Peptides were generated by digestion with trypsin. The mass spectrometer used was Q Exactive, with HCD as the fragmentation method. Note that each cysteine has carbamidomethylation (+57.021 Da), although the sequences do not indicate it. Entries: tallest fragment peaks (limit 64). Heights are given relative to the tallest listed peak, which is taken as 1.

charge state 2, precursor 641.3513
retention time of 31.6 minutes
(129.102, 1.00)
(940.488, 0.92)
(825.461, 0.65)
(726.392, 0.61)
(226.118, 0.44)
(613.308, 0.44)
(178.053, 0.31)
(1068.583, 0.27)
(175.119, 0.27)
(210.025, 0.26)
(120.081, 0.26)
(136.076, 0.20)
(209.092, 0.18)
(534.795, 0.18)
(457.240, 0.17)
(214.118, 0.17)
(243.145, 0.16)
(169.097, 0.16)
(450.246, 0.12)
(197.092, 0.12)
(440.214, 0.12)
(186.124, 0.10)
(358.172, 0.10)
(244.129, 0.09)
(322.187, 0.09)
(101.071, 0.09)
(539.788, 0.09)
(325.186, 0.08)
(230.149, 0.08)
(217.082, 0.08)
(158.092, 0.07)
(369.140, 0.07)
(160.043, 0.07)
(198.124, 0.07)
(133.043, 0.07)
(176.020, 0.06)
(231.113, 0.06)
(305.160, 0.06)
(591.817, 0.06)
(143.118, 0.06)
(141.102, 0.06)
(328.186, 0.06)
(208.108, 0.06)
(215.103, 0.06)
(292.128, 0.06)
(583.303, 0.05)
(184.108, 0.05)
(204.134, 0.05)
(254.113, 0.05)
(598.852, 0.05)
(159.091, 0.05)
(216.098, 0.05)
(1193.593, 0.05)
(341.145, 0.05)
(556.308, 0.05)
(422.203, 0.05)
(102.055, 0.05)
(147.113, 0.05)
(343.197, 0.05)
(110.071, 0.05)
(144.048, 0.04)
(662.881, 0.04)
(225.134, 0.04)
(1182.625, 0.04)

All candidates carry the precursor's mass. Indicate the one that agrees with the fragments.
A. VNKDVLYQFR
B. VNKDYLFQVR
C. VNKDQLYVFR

Candidate A, VNKDVLYQFR. Matched b and y ions stand at 14 for A, 9 for B and 10 for C.

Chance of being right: 99%
Marked peaks:
m/z 101.07: Q immonium
m/z 120.08: F immonium
m/z 136.08: Y immonium
m/z 158.09: y1-NH3
m/z 175.12: y1
m/z 186.12: a2
m/z 197.09: b2-NH3
m/z 214.12: b2
m/z 215.10: internal DV
m/z 243.15: internal NK
m/z 244.13: internal KD
m/z 292.13: internal YQ
m/z 305.16: y2-NH3
m/z 322.19: y2
m/z 325.19: b3-NH3
m/z 328.19: internal DVL
m/z 343.20: internal KDV
m/z 358.17: internal NKD
m/z 440.21: b4-NH3
m/z 450.25: y3
m/z 457.24: b4
m/z 534.80: y8++
m/z 556.31: b5
m/z 583.30: y9-NH3++
m/z 591.82: y9++
m/z 613.31: y4
m/z 726.39: y5
m/z 825.46: y6
m/z 940.49: y7
m/z 1068.58: y8
m/z 1182.63: y9